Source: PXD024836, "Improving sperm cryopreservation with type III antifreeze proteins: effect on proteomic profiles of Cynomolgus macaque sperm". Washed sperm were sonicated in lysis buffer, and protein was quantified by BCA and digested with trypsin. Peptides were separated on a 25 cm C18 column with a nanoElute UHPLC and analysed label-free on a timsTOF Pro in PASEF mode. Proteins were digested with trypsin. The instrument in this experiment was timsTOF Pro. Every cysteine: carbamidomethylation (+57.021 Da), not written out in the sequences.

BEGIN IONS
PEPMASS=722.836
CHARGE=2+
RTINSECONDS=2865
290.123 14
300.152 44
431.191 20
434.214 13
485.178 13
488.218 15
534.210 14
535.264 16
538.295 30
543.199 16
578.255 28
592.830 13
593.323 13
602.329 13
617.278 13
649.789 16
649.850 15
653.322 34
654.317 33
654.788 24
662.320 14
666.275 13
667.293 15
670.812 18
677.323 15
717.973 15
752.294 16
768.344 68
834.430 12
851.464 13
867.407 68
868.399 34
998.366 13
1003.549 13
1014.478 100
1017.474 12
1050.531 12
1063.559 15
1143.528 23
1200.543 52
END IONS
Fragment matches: 538.30 = y4+; 653.32 = y5+ +D; 768.34 = y6+ +D; 867.41 = y7+ +V; 434.21 = y7++; 1014.48 = y8+ +F; 1143.53 = y9+ +E; 1200.54 = y10+ +G; 431.19 = b4+; 578.26 = b5+ +F; 677.32 = b6+ +V; 300.15 = int(LGE)
Likeliest peptide: MLGEFVDDYTVR (0.99)
Elemental formula: C64H97N15O21S | Calculated monoisotopic mass: 1443.6704 Da | Explained intensity: 53% | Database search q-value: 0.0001 | Precursor neutral mass: 1443.657 Da | Cleavage: one end was not made by the enzyme